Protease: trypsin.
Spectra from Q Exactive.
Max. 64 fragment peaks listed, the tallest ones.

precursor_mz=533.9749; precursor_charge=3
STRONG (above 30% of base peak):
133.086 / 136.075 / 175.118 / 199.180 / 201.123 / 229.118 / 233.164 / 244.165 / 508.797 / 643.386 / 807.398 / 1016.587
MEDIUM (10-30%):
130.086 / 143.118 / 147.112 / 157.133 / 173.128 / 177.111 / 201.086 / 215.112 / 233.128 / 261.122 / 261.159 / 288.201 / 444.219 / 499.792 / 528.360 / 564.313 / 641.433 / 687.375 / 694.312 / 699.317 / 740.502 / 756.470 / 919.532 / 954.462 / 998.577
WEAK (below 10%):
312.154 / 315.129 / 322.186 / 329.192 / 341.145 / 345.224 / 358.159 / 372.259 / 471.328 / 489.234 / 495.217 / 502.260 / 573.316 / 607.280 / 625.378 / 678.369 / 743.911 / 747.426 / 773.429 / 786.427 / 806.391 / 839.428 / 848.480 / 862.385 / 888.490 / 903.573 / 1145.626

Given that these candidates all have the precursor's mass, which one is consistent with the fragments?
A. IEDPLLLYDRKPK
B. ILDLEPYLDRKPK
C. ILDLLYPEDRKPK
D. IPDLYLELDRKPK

B. Series b and y, matched ions: 8 for A, 13 for B, 9 for C and 7 for D.

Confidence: very strong, 99%
What each peak is: y1-17 130.086; imm(Y) 136.075; y1 147.112; a2 199.180; int. LD-28 201.123; int. LD 229.118; int. PY-28 233.128; y2 244.165; int. PY 261.122; int. DLE 358.159; y3 372.259; int. PYLD 489.234; y8-18^2 499.792; y8^2 508.797; y4 528.360; y9-18^2 564.313; y9^2 573.316; y5-18 625.378; y5 643.386; y11-18^2 678.369; y11^2 687.375; y12^2 743.911; y6 756.470; int. PYLDRK 773.429; y7 919.532; y8-18 998.577; y8 1016.587; y9 1145.626